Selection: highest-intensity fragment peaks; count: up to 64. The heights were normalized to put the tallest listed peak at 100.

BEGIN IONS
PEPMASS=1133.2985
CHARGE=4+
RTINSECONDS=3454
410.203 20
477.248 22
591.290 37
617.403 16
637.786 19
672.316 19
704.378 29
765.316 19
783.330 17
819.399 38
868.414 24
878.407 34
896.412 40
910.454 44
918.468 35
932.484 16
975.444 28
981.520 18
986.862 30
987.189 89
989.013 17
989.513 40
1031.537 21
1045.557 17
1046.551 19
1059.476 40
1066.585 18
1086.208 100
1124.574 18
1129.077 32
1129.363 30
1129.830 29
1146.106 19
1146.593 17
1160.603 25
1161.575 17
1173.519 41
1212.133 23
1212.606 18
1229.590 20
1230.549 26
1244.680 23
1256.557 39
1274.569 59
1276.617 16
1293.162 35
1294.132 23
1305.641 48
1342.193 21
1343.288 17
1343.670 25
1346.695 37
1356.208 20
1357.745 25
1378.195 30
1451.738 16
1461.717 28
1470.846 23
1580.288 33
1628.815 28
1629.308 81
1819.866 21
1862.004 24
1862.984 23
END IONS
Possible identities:
#1 IHDENSSLYNTPPC(+57.02)FGIYMC(+57.02)GLVFEDLLEQGGLKEVEKK, probability 90%
Mods: carbamidomethylation on C14 and carbamidomethylation on C20
Molecular formula: C201H309N49O64S3
Calculated mass: 4529.1593 Da
Precursor mass error: +1.2 ppm
Share of listed intensity explained: 43%
Bonds covered: 14 of 38
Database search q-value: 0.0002
Order taken from the database: I1-S7, P13-C14, G16-I17, Y18-M19, C20-V23, F24-D26, E29-E35, V36-K39
Interpreted peaks:
1244.680	y11
1470.846	y13
1862.004	y16
1146.106	y20++
1293.162	y22++
1378.195	y24++
1451.738	y25++
1580.288	y27++
1628.815	y28++
1086.208	y28+++
783.330	b7
896.412	b8
1059.476	b9
1173.519	b10
1274.569	b11
637.786	b11++
1343.288	b35+++
765.316	b7-H2O
878.407	b8-H2O
1256.557	b11-H2O
868.414	a8
410.203	internal NTPP
672.316	internal PPC(+57.02)FGI
1629.308	y28++ M+1

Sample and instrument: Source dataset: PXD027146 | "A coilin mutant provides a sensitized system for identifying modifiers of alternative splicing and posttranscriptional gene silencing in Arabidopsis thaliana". Taxonomy: Arabidopsis thaliana. Sample conditions: strain: Col-0; material: seedlings; time: 2 weeks old. Digestion protease: trypsin. The instrument was Q Exactive, and the fragmentation method was HCD.